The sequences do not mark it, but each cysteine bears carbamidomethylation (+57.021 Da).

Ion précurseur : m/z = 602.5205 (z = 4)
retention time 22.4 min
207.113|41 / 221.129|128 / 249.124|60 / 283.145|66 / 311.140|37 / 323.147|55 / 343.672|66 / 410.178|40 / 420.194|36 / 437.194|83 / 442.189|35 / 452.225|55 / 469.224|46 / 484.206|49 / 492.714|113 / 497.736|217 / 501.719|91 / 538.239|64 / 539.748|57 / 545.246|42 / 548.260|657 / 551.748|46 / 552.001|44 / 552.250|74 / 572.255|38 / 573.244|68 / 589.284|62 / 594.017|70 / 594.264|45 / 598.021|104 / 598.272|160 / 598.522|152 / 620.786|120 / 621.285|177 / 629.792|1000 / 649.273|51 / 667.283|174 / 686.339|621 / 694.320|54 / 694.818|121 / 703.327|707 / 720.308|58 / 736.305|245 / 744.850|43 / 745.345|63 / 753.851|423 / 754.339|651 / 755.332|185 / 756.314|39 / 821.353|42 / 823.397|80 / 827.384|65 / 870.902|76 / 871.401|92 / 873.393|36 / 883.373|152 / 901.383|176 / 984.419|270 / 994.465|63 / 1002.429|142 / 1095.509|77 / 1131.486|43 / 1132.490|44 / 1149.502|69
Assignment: NAHNTESFTFYTGNHPHNYR, near certain
Calculated mass: 2406.0526 Da
Precursor mass error: +0.1 ppm
Matched intensity: 84%
Bonds covered: 15 of 19
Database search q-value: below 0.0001
From protein: Uncharacterized protein (FEAC_24950, A0A0D8FU75)
Organism: Ferrimicrobium acidiphilum
Neutral mass: 2406.053 Da
Specificity: one end was not made by the enzyme
Peak annotations: 452.225 (y3) | 589.284 (y4) | 686.339 (y5) | 343.672 (y5++) | 823.397 (y6) | 469.224 (y7++) | 994.465 (y8) | 497.736 (y8++) | 1095.509 (y9) | 548.260 (y9++) | 629.792 (y10++) | 420.194 (y10+++) | 703.327 (y11++) | 753.851 (y12++) | 827.384 (y13++) | 870.902 (y14++) | 323.147 (b3) | 437.194 (b4) | 538.239 (b5) | 667.283 (b6) | 901.383 (b8) | 1002.429 (b9) | 501.719 (b9++) | 1149.502 (b10) | 572.255 (y4-NH3) | 539.748 (y9-NH3++) | 620.786 (y10-H2O++) | 621.285 (y10-NH3++) | 694.320 (y11-H2O++) | 694.818 (y11-NH3++) | 744.850 (y12-H2O++) | 745.345 (y12-NH3++) | 649.273 (b6-H2O) | 736.305 (b7-H2O) | 883.373 (b8-H2O) | 442.189 (b8-H2O++) | 984.419 (b9-H2O) | 492.714 (b9-H2O++) | 1131.486 (b10-H2O) | 873.393 (a8) | 598.021 (precursor-H2O++++) | 598.272 (precursor-NH3++++) | 221.129 (int(FT-CO)) | 249.124 (int(FT)) | 283.145 (int(FY-CO)) | 311.140 (int(FY)) | 410.178 (int(TGNH)) | 598.522 (precursor-NH3++++ iso1) | 871.401 (y14++ iso1) | 1132.490 (b10-H2O iso1)

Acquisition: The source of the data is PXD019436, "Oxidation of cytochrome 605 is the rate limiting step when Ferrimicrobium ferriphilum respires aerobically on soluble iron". The biological source of the sample is Ferrimicrobium acidiphilum DSM 19497. Experimental condition: strain: DSM 19497; material: cells. Protease used: trypsin. Acquired on Orbitrap Fusion with HCD.